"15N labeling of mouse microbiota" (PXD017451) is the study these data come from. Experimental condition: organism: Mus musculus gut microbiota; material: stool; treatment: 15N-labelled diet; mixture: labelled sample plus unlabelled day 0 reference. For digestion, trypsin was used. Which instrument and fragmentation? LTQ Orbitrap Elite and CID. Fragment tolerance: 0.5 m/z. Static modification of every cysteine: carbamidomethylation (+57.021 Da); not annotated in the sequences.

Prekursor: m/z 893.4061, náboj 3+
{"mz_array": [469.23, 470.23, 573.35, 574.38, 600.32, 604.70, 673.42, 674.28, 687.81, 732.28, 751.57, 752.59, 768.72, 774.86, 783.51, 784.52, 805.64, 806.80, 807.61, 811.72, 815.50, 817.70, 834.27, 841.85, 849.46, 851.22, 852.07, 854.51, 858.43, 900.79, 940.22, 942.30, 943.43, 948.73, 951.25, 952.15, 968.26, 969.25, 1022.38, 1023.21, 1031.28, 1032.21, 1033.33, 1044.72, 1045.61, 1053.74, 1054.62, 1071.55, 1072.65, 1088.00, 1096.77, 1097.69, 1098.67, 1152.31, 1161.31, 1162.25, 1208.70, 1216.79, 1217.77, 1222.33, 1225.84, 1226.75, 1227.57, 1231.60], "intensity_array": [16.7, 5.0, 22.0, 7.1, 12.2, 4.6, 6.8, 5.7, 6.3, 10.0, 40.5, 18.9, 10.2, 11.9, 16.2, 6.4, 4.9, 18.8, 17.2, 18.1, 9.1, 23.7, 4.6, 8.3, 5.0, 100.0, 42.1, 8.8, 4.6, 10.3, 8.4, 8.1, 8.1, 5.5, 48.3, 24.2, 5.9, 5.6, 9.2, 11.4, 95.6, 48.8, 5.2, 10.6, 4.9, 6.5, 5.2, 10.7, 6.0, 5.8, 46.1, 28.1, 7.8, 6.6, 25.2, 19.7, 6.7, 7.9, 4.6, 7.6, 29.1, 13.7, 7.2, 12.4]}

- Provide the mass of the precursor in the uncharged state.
  Multiplying (m/z − 1.00728) by 3 gives a neutral mass of 2677.196 Da.

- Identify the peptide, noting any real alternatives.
  * EVEEMCTVAQGVHHGCAPIPEEAK (confidence 99%)

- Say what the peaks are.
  [(851.22, "y16^2"), (1031.28, "y19^2"), (951.25, "y18^2"), (1096.77, "y20^2"), (751.57, "y14^2"), (1225.84, "y22^2"), (1161.31, "y21^2"), (817.70, "y22^3"), (573.35, "y5"), (469.23, "b4-18"), (783.51, "y7"), (600.32, "b5-18"), (1071.55, "y10"), (900.79, "y17^2"), (815.50, "y15^2"), (854.51, "y8"), (574.38, "y5 iso1"), (673.42, "y12^2"), (1208.70, "y11"), (784.52, "y7 iso1"), (1072.65, "y10 iso1"), (470.23, "b4-18 iso1")]

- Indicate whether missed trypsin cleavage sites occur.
  No, none.